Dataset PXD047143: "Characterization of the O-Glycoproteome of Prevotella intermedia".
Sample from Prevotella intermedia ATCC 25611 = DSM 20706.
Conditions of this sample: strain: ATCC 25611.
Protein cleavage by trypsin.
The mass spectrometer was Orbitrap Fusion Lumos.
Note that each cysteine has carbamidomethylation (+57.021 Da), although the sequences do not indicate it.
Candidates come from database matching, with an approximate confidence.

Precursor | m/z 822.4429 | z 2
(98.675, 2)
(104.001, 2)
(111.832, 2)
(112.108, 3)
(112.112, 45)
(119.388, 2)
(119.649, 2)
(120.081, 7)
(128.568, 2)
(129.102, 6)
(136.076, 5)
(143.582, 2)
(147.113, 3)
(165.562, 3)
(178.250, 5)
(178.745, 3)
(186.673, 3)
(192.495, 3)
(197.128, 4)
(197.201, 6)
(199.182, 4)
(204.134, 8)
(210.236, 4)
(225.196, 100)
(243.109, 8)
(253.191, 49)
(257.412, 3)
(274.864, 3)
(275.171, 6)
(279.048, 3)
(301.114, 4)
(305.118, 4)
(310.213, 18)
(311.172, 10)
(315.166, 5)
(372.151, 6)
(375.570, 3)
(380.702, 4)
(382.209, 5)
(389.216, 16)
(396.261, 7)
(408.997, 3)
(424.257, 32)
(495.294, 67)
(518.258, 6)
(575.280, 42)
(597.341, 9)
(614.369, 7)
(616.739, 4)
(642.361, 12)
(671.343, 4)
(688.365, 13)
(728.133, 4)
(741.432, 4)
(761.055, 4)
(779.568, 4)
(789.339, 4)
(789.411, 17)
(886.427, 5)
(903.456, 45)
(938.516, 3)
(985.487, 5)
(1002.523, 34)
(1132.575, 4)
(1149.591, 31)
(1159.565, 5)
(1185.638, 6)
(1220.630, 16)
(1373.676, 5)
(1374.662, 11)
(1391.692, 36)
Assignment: [+26.0157]-ILGNAFVNTIGENAGK
Conf.: 0.85
Calculated monoisotopic mass: 1642.8679 Da | Cleavages seen: 14 of 15 | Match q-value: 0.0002 | Neutral mass: 1642.871 Da | Order not fixed by the main ion series: I1-L2
Ions assigned: [(112.112, "a1"), (120.081, "imm. F"), (129.102, "y1-H2O"), (147.113, "y1"), (204.134, "y2"), (225.196, "a2"), (243.109, "int GNA"), (253.191, "b2"), (275.171, "y3"), (301.114, "int GEN"), (310.213, "b3"), (315.166, "int VNT"), (372.151, "int GENA"), (389.216, "y4"), (396.261, "a4"), (424.257, "b4"), (495.294, "b5"), (518.258, "y5"), (575.280, "y6"), (614.369, "a6"), (642.361, "b6"), (671.343, "y7-NH3"), (688.365, "y7"), (741.432, "b7"), (789.411, "y8"), (886.427, "y9-NH3"), (903.456, "y9"), (938.516, "b9-H2O"), (985.487, "y10-NH3"), (1002.523, "y10"), (1132.575, "y11-NH3"), (1149.591, "y11"), (1220.630, "y12"), (1373.676, "y14-H2O"), (1374.662, "y14-NH3"), (1391.692, "y14")]